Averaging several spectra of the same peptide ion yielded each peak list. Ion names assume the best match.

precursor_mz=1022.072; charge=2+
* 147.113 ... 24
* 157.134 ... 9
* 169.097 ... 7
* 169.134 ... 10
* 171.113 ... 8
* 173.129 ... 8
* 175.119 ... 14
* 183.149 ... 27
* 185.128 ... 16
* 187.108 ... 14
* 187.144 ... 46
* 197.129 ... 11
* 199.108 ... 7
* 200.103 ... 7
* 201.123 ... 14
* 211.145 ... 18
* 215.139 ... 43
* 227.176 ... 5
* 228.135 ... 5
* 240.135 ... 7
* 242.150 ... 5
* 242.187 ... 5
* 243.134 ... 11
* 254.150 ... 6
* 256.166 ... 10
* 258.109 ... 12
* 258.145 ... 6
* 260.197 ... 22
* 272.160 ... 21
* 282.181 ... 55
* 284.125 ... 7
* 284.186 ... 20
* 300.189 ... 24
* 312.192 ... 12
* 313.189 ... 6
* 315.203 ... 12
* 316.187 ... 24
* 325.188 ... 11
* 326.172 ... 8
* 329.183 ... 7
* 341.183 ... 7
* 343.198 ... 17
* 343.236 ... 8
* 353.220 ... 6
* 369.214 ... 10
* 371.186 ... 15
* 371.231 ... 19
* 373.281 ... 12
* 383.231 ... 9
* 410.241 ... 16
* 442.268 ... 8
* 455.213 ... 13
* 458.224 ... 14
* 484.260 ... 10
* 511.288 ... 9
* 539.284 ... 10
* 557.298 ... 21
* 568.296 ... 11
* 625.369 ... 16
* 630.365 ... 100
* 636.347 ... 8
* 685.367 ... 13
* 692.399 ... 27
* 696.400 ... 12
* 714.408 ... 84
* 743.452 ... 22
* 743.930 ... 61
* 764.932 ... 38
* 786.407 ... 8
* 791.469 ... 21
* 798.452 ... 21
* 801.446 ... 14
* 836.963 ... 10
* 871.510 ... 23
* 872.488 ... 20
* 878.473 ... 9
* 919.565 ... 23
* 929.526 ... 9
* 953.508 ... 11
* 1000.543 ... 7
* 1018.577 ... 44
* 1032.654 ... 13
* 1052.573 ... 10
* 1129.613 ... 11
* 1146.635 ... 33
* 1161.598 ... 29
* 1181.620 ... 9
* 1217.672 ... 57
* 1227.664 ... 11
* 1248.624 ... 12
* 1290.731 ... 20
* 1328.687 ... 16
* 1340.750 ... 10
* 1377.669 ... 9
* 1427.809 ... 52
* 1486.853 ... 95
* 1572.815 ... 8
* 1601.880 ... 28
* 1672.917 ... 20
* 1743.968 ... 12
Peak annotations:
147.113,y1+ +K
260.197,y2+ +L
373.281,y3+ +I
692.399,y6+ +GFD
791.469,y7+ +V
919.565,y8+ +K
1032.654,y9+ +I
1290.731,y11+ +EE
1486.853,y13+ +PV
743.930,y13++
1601.880,y14+ +D
801.446,y14++
1672.917,y15+ +A
836.963,y15++
1743.968,y16+ +A
872.488,y16++
187.108,b2+ +VS
300.189,b3+ +L
371.231,b4+ +A
442.268,b5+ +A
557.298,b6+ +D
242.187,y2-H2O+
169.097,b2-H2O+
282.181,b3-H2O+
353.220,b4-H2O+
539.284,b6-H2O+
343.236,a4+
254.150,internal SLA-H2O
256.166,internal LAA
258.109,internal AAD
272.160,internal SLA
284.125,internal ADP
326.172,internal PVE
343.198,internal SLAA
455.213,internal PVEE
568.296,internal PVEEI
696.400,internal PVEEIK
Rank 1: VSLAADPVEEIKVGFDILK
Confidence: 99%
Modifications: none
Calculated mass: 2042.1300 Da

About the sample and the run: Origin (species): Escherichia coli. The experiment used HCD for fragmentation.